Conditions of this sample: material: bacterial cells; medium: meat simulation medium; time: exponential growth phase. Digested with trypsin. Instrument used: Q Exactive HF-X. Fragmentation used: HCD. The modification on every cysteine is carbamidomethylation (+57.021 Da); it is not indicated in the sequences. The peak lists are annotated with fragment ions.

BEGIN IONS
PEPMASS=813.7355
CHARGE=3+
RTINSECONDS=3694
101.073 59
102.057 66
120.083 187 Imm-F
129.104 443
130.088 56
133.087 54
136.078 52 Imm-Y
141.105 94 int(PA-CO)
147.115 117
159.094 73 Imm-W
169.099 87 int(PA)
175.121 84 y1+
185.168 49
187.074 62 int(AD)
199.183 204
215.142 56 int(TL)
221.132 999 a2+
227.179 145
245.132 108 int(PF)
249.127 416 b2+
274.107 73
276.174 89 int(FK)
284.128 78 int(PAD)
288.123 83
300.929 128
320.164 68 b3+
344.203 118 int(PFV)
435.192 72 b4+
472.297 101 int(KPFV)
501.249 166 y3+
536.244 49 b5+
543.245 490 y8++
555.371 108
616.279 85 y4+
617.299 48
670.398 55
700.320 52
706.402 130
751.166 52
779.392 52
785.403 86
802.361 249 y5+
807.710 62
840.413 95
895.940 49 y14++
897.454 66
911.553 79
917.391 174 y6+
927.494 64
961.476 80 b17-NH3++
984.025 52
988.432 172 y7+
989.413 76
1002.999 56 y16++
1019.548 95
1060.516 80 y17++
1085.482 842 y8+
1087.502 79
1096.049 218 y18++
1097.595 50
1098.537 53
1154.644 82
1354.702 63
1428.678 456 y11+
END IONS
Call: TFADTLSFKPFVPADWDYYR (near certain)
Theoretical neutral mass: 2438.1583 Da
Bonds covered: 13 of 19
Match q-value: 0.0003
Observed mass: 2438.185 Da
Order not shown by the fragments: T1-F2, S7-K9, P10-V12
Probable co-eluting peptide: ASEWGWQIDPLGLR (2+, m/z 814.43): 288.123 b3+; 555.371 y5+; 670.398 y6+; 1154.644 y10+